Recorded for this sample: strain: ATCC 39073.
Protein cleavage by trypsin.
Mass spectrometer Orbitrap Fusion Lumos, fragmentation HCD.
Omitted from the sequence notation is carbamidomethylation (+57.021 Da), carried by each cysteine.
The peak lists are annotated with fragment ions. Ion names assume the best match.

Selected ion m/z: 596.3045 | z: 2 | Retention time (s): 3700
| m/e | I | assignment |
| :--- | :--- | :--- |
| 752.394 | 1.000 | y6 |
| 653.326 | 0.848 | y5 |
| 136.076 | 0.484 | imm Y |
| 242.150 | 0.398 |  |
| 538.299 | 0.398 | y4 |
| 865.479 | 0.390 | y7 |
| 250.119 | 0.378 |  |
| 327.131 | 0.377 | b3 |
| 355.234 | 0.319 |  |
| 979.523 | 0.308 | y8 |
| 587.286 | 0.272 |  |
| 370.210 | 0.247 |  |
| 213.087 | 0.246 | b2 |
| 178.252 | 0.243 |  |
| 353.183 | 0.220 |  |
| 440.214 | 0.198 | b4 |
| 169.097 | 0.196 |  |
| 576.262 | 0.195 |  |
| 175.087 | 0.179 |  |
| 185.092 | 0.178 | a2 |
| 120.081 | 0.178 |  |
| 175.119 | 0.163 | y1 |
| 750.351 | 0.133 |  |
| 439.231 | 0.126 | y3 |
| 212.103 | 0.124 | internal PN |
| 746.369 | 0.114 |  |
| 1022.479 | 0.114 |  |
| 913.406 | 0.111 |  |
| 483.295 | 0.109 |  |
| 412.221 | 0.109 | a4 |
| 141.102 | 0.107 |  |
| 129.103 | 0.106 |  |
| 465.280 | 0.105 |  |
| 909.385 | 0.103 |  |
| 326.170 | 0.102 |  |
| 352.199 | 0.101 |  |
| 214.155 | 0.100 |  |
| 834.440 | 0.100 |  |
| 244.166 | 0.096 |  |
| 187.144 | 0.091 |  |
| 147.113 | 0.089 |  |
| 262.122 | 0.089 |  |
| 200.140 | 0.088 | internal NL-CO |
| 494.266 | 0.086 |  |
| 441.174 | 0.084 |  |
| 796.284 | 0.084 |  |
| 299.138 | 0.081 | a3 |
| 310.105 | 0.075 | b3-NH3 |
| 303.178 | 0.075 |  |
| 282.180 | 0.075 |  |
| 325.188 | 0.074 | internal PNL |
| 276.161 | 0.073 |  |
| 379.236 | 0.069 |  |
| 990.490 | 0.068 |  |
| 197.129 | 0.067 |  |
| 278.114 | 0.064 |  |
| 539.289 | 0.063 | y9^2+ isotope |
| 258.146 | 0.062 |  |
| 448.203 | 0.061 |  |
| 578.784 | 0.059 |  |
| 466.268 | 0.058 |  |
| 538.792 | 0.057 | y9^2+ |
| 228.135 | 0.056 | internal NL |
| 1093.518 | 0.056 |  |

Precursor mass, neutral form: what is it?
Using (m/z − 1.00728) × 2, the mass is 1190.594 Da.

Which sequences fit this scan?
#1 DPNLVDVYTR (almost certain)

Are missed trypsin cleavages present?
It has none.

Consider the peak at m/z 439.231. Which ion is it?
m/z 439.231 is assigned as y3, that is, the last 3 residues (YTR), charge 1+.

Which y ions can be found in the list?
y1, y3, y4, y5, y6, y7, y8 and y9.